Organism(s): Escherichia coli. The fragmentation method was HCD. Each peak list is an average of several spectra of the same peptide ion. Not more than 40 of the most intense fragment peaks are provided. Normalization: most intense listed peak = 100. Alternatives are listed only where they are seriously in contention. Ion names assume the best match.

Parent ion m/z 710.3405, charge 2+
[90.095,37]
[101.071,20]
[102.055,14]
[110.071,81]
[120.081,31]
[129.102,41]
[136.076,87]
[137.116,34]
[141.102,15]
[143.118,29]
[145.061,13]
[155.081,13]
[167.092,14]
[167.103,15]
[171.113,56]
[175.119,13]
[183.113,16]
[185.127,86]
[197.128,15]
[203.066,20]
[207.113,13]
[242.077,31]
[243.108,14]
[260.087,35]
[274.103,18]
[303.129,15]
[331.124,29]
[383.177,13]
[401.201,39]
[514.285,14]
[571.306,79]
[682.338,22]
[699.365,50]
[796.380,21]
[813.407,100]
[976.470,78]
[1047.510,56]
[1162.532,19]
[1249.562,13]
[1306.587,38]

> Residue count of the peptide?
13 residues in total.

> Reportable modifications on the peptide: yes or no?
Yes, the peptide carries a heavy SILAC label on R13.

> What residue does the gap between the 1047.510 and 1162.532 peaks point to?
A difference of 115.022 is observed; it matches aspartate (D), residue mass 115.027.

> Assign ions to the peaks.
185.13 → y1
401.20 → y3
514.29 → y4
571.31 → y5
699.37 → y6
813.41 → y7
976.47 → y8
1047.51 → y9
1162.53 → y10
1249.56 → y11
1306.59 → y12
171.11 → b2
682.34 → y6-NH3
796.38 → y7-NH3
143.12 → a2
145.06 → internal-GS
203.07 → internal-SD
242.08 → internal-GSD-H2O
243.11 → internal-NQ
260.09 → internal-GSD
274.10 → internal-SDA
331.12 → internal-GSDA
101.07 → Imm-Q
102.06 → Imm-E
136.08 → Imm-Y

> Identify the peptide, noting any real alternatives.
IGSDAYNQGLSER(+10.01) (prob. 99%)

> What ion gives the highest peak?
The annotation at m/z 813.407 is y7, which stands for the last 7 residues (NQGLSER), charge 1+.

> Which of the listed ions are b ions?
b2.